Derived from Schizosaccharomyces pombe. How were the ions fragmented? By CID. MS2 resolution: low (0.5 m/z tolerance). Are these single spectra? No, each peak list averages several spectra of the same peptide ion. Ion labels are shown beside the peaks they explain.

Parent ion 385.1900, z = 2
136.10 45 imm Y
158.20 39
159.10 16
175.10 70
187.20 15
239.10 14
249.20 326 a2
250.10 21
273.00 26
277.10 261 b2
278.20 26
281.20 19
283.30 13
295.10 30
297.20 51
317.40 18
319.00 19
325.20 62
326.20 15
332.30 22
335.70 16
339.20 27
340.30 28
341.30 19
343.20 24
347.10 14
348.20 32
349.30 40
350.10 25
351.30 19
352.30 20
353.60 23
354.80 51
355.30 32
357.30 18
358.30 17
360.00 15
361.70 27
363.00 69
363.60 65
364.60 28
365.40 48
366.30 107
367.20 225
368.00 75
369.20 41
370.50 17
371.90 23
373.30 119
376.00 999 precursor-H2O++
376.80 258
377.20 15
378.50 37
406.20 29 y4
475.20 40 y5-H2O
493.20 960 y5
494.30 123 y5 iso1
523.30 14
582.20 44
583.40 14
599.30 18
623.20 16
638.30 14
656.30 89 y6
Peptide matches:
  LYSSGDK (prob. 0.95)
Modified residues: none
Formula: C33H52N8O13
Explained intensity: 57%
Protein: rRNA biogenesis protein rrp5 (rrp5, O74835)
Protein positions: 1281-1287
Residues whose order the peaks leave open: S4-K7